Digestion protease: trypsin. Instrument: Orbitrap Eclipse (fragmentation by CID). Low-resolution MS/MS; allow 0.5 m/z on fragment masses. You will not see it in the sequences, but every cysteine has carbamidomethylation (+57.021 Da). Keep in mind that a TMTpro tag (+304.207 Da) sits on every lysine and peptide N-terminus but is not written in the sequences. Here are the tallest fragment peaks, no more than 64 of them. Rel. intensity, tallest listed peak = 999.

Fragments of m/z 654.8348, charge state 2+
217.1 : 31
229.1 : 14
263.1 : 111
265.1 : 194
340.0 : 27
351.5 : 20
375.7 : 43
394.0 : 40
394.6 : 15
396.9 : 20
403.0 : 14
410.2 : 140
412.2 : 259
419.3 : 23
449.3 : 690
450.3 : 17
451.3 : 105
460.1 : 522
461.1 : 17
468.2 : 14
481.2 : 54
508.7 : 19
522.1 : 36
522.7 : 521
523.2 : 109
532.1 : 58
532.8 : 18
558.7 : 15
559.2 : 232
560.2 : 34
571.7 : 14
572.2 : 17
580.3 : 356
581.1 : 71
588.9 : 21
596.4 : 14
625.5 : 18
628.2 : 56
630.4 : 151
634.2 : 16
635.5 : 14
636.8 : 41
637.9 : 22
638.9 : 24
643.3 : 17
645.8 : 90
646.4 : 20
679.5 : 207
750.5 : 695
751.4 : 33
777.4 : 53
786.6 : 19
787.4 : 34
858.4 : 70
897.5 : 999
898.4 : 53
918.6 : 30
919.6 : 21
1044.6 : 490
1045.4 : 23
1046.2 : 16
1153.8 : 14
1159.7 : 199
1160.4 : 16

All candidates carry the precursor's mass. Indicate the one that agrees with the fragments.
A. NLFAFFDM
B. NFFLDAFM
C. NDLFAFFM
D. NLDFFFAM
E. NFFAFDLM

The answer is A, NLFAFFDM.

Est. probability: 0.99
Peak assignments: 265.1 (y(2)) | 412.2 (y(3)) | 419.3 (b(1)) | 559.2 (y(4)) | 560.2 (y(4) isotope) | 630.4 (y(5)) | 645.8 (precursor-18(2+)) | 679.5 (b(3)) | 750.5 (b(4)) | 751.4 (b(4) isotope) | 777.4 (y(6)) | 897.5 (b(5)) | 898.4 (b(5) isotope) | 1044.6 (b(6)) | 1045.4 (b(6) isotope) | 1159.7 (b(7))